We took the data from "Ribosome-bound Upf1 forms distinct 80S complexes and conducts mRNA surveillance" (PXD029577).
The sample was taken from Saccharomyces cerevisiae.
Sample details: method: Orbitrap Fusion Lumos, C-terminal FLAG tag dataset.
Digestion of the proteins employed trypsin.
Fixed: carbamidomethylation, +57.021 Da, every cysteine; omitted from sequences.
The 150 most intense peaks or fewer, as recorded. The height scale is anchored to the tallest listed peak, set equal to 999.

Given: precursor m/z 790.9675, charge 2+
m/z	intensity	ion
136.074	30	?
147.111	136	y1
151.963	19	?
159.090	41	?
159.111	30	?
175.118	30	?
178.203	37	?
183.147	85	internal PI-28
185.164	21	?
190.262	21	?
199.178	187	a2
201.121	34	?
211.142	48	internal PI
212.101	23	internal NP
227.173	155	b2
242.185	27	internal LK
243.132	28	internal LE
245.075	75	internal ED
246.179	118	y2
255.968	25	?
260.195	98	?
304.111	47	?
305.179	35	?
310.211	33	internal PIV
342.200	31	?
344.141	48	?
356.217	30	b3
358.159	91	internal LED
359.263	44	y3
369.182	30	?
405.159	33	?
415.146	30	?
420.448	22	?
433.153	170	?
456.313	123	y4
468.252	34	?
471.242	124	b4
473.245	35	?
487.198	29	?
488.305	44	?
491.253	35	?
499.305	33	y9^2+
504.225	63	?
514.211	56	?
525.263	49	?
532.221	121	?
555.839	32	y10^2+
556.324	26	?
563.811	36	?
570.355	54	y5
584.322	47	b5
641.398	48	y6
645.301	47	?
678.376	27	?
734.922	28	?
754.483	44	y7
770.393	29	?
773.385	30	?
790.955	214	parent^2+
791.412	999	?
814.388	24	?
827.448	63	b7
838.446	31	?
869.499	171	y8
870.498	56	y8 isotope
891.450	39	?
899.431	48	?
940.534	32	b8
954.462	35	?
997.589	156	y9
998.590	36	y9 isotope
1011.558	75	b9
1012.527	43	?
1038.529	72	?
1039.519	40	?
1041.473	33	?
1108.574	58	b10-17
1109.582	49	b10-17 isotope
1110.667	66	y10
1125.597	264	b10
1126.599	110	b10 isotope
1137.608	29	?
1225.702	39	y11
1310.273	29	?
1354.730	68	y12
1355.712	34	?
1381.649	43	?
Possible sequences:
  LLEDLKDLANPIVK (confidence 0.99)
PTMs: none | Formula: C72H125N17O22 | Calculated monoisotopic mass: 1579.9185 Da | Error: +1.2 ppm | Cleavages seen: 12 of 13 | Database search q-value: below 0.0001 | Protein match: Midasin (MDN1, Q12019) | Location: 1580-1593 | Observed mass: 1579.920 Da